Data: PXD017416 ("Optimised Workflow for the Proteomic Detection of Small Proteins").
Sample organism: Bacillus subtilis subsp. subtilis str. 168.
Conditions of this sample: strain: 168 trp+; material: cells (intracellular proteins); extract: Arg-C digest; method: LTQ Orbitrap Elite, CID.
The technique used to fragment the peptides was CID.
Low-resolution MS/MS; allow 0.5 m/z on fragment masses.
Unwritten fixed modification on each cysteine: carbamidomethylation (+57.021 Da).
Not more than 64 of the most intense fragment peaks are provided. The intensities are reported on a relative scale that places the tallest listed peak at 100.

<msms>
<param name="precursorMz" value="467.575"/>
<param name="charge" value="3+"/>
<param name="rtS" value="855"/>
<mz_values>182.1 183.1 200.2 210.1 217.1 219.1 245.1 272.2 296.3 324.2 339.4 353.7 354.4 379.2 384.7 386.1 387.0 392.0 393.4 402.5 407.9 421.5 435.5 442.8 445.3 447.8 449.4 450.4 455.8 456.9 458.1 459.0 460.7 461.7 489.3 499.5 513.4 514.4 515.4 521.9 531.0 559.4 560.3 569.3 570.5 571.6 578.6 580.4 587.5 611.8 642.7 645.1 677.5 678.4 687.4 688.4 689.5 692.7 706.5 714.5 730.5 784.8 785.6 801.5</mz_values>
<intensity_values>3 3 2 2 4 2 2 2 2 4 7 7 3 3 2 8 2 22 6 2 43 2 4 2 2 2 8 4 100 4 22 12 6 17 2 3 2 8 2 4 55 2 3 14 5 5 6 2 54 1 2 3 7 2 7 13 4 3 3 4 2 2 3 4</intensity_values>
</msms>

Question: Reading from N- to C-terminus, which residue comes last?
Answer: Arginine, symbol R.

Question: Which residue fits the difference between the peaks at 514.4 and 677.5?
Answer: Measured gap 163.1 versus residue mass 163.1: a match to tyrosine (Y).

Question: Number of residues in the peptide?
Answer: The peptide is 11 residues long.

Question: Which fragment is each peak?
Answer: {"514.4": "y(4)", "677.5": "y(5)", "407.9": "y(6) 2+", "531.0": "y(8) 2+", "392.0": "y(9) 3+", "569.3": "b(5)-H2O", "200.2": "a(2)", "587.5": "y(9) 2+ or b(5)", "461.7": "precursor-H2O 3+", "515.4": "y(4) 13C", "570.5": "b(5)-H2O 13C", "678.4": "y(5) 13C"}

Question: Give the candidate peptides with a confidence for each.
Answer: QVIMDHYKNPR
Certainty: high